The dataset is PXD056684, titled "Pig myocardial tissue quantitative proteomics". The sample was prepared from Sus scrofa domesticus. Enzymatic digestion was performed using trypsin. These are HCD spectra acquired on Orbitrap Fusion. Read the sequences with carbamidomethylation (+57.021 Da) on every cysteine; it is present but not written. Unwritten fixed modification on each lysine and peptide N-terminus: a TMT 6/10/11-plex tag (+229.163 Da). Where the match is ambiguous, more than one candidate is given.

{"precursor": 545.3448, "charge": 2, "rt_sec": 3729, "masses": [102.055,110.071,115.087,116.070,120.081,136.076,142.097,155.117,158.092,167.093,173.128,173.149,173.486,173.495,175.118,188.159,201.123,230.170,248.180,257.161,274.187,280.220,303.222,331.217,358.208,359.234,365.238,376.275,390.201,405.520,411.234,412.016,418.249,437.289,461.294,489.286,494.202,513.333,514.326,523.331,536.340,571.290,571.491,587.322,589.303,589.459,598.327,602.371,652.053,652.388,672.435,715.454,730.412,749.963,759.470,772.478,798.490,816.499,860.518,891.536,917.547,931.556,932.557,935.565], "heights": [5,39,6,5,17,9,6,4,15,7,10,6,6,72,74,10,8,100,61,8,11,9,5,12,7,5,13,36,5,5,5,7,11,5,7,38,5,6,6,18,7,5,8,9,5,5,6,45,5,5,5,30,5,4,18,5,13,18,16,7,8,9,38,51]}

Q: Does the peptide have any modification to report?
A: No, none to report.

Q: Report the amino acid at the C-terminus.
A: R = arginine.

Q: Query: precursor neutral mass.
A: Subtract 1.00728 from the m/z and multiply the result by 2: 1088.675 Da.

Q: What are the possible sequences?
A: {"TSAILTVR": "99%"}

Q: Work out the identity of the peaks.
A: 158.092 y1-NH3; 175.118 y1; 230.170 cleaved tag; 257.161 y2-NH3; 274.187 y2; 303.222 a1; 331.217 b1; 358.208 y3-NH3; 418.249 b2; 461.294 a3; 489.286 b3; 536.340 parent-H2O++; 602.371 b4; 672.435 y6; 715.454 b5; 759.470 y7; 798.490 b6-H2O; 816.499 b6

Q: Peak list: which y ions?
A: y1, y2, y6 and y7.